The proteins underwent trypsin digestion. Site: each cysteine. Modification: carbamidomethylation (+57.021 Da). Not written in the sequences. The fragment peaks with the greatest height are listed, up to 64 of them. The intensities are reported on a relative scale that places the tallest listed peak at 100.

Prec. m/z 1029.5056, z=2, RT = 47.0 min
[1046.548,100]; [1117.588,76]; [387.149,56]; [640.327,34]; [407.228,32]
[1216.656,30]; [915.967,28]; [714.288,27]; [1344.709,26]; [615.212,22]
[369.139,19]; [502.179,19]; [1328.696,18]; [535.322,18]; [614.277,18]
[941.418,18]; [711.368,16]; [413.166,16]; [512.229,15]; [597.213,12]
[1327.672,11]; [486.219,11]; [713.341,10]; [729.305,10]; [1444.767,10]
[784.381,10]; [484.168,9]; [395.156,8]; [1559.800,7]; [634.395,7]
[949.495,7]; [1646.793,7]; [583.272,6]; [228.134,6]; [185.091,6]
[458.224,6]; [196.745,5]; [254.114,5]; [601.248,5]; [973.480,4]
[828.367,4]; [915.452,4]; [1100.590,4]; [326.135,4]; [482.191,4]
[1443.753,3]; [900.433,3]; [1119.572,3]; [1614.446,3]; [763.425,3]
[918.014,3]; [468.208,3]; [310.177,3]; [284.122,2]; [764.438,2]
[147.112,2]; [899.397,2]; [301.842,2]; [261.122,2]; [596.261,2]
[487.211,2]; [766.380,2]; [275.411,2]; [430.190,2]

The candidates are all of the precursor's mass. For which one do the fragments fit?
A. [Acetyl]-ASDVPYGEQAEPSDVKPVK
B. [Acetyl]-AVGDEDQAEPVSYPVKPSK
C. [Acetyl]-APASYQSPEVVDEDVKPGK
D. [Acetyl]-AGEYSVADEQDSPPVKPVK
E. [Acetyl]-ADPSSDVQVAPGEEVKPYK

E

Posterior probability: 0.99
Peaks accounted for:
  147.112 y1
  310.177 y2
  407.228 y3
  535.322 y4
  634.395 y5
  763.425 y6
  949.495 y8
  1046.548 y9
  1117.588 y10
  1216.656 y11
  1344.709 y12
  915.452 y17++
  326.135 b3
  413.166 b4
  714.288 b7
  941.418 b9
  1327.672 y12-NH3
  395.156 b4-H2O
  482.191 b5-H2O
  597.213 b6-H2O
  185.091 int. PS
  228.134 int. VQ
  261.122 int. PY
  284.122 int. PGE
  387.149 int. DPSS
  430.190 int. SDVQ
  486.219 int. PSSDV
  512.229 int. PGEEV
  614.277 int. PSSDVQ
  640.327 int. PGEEVK